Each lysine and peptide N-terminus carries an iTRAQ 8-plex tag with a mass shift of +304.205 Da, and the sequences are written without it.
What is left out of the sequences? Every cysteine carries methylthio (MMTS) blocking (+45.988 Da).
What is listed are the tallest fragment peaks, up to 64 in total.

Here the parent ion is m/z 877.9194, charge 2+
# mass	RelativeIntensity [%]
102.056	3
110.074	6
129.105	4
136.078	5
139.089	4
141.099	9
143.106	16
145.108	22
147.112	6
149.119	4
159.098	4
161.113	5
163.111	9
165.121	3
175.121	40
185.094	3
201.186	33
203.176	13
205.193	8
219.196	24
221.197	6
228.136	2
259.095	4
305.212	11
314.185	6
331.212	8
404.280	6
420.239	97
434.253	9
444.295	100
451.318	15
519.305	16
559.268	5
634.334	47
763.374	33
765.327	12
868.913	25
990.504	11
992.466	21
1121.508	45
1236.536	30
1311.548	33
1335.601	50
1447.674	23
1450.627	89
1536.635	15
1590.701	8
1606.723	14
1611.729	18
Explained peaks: 102.056 imm E, 175.121 y1, 228.136 internal-IN, 305.212 cleaved tag, 314.185 y3-NH3, 331.212 y3, 420.239 b1, 444.295 y4, 519.305 b2, 634.334 b3, 763.374 b4, 868.913 precursor-H2O 2+, 990.504 b6, 992.466 y9, 1121.508 y10, 1236.536 y11, 1311.548 b9, 1335.601 y12
Assignment: DVDEINGCDIGVR, confident, 99%
Theoretical neutral mass: 1753.8282 Da
Precursor mass error: -2.2 ppm
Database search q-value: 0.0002

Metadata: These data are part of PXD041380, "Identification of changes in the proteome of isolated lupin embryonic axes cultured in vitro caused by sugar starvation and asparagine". Organisms in this study: Lupinus albus and Lupinus mutabilis. Conditions of this sample: material: embryonic axes; time: 96 h in vitro culture; medium: Heller medium. Digested with trypsin. Tandem mass spectra were obtained on Q Exactive.